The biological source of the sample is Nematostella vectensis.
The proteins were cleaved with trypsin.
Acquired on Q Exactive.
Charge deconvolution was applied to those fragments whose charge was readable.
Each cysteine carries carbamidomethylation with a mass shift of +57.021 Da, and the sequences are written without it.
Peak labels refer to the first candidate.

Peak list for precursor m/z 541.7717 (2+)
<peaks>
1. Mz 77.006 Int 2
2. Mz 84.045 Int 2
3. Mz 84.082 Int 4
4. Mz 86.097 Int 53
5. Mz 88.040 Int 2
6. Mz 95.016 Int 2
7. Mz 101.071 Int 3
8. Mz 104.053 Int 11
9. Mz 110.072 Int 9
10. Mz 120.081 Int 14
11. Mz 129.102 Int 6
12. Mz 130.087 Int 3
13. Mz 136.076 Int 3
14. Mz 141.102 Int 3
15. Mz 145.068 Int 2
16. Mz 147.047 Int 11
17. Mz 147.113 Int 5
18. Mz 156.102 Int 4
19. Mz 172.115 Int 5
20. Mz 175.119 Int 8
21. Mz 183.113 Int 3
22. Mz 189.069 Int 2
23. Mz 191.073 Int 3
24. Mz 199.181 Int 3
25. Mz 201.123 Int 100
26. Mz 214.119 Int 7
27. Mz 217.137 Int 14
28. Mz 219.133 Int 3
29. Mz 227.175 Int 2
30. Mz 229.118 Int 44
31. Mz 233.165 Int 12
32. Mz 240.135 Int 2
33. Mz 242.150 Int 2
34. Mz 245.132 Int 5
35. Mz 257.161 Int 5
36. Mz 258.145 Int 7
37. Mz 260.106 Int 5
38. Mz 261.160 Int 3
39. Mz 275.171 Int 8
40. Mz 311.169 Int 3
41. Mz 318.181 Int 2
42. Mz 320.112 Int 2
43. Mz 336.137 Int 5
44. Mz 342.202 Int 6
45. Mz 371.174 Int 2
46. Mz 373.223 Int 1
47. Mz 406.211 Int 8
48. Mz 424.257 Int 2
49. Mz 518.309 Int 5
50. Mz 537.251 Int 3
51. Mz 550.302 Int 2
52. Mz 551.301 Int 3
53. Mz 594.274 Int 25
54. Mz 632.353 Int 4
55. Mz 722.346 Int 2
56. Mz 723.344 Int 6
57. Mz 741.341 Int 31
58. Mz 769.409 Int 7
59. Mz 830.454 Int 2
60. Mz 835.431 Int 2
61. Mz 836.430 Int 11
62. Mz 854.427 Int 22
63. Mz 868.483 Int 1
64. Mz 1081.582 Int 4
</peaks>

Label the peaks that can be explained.
147.113 → y1 +K
275.171 → y2 +Q
406.211 → y3 +M
537.251 → y4 +M
594.274 → y5 +G
741.341 → y6 +F
371.174 → y6^2+
854.427 → y7 +L
229.118 → b2 +DI
342.202 → b3 +L
129.102 → y1-H2O
130.087 → y1-NH3
257.161 → y2-H2O
258.145 → y2-NH3
88.040 → a1
201.123 → a2
189.069 → internal GM
199.181 → internal IL-CO
227.175 → internal IL
233.165 → internal LF-CO
260.106 → internal MQ
261.160 → internal LF
318.181 → internal LFG
320.112 → internal GMM
336.137 → internal FGM
84.045 → Q-NH3 immonium
84.082 → K-NH3 immonium
86.097 → L/I immonium
101.071 → Q immonium
104.053 → M immonium
120.081 → F immonium

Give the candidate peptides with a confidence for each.
* DILFGMMQK (prob. 99%)